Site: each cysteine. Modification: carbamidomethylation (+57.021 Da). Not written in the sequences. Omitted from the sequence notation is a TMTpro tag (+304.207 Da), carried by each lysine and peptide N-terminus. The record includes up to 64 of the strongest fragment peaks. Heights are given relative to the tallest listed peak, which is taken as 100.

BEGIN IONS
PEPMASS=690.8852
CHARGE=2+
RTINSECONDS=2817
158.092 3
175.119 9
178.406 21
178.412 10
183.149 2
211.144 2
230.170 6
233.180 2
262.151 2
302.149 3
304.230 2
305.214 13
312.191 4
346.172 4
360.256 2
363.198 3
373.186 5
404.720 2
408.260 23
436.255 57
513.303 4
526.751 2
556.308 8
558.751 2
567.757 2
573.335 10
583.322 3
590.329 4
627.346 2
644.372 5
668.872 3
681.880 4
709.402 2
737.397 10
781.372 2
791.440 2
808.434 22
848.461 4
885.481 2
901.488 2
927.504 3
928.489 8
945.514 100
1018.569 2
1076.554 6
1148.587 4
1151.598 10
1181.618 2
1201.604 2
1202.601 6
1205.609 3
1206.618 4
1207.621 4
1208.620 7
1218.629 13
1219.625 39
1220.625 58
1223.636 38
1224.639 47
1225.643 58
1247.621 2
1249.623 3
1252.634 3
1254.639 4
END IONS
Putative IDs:
#1 MPGFAPLTSR [99%]
PTMs: only the fixed ones
Chemical formula: C56[13C]7H102N14[15N]2O16S
Theoretical neutral mass: 1379.7556 Da
Matched intensity: 46%
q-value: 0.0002
Fragment matches: 158.092 = y1-NH3, 175.119 = y1, 183.149 = PL-CO internal, 211.144 = PL internal, 262.151 = y2, 302.149 = PGF internal, 305.214 = whole tag, 312.191 = PLT internal, 346.172 = y3-NH3, 363.198 = y3, 373.186 = PGFA internal, 408.260 = a1, 436.255 = b1, 556.308 = y5-NH3, 573.335 = y5, 583.322 = PGFAPL internal, 590.329 = b3, 627.346 = y6-NH3, 644.372 = y6, 681.880 = p-H2O 2+, 709.402 = a4, 737.397 = b4, 791.440 = y7, 808.434 = b5, 848.461 = y8, 927.504 = y9-H2O, 928.489 = y9-NH3, 945.514 = y9, 1018.569 = b7

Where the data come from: In terms of species, the sample is from Homo sapiens. Experimental condition: strain: HCT116; material: cell lysate; extract: soluble fraction after 48-58 °C heat gradient; multiplexed treatments: water control, O-acetyl-ADP-ribose, ADP-ribose, nicotinamide, NAD, AMP (1 mM each). Digestion: trypsin. The mass spectrometer used was Orbitrap Fusion Lumos, with HCD as the fragmentation method.